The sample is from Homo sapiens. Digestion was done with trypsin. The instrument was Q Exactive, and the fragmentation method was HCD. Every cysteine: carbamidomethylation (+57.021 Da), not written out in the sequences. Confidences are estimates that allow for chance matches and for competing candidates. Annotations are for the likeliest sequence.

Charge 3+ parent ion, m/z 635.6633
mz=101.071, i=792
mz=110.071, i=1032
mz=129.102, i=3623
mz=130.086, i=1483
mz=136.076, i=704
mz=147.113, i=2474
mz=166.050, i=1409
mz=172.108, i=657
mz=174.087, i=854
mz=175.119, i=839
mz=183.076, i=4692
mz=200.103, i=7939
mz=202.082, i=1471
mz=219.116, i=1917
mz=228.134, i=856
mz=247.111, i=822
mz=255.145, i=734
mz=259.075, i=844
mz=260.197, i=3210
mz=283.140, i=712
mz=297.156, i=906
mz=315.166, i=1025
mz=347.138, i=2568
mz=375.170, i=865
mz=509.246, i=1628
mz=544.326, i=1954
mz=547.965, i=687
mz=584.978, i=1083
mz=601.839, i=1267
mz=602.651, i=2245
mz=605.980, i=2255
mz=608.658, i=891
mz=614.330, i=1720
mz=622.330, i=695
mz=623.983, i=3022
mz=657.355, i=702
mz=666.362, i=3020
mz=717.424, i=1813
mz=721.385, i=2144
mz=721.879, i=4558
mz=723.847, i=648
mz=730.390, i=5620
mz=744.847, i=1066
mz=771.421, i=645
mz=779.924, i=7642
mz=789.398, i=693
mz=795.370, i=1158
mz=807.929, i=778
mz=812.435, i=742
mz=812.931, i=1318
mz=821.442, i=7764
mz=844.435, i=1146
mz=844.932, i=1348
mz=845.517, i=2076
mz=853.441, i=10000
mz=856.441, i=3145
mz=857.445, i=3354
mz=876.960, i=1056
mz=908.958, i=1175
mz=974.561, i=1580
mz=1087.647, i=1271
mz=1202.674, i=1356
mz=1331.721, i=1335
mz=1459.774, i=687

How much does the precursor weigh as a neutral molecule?
Neutral mass = 3 × (m/z − 1.00728) = 1903.968 Da.

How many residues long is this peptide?
Residues: 16.

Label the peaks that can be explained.
- 101.07: Imm-Q
- 129.10: y1-H2O
- 130.09: y1-NH3
- 147.11: y1
- 172.11: a2
- 183.08: b2-NH3
- 200.10: b2
- 219.12: M[Oxidation]V-CO internal
- 228.13: VQ internal
- 247.11: M[Oxidation]V internal
- 260.20: y2
- 283.14: b3-CH4SO
- 347.14: b3
- 375.17: QM[Oxidation]V internal
- 544.33: y9^2
- 601.84: y10^2
- 614.33: parent-CH4SO^3
- 657.36: y11-H2O^2
- 666.36: y11^2
- 717.42: y6
- 721.39: y12-H2O^2
- 721.88: y12-NH3^2
- 730.39: y12^2
- 779.92: y13^2
- 821.44: y14-CH4SO^2
- 844.44: y14-H2O^2
- 844.93: y14-NH3^2
- 845.52: y7
- 853.44: y14^2
- 908.96: y15-NH3^2
- 974.56: y8
- 1087.65: y9
- 1202.67: y10
- 1331.72: y11
- 1459.77: y12

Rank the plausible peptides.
{"AQM[Oxidation]VQEDLEKTRAELK": 0.99}

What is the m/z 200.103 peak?
You are looking at b2 at m/z 200.103, which corresponds to the first 2 residues (AQ), charge 1+.

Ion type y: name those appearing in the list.
y1, y2, y6, y7, y8, y9, y10, y11, y12, y13 and y14.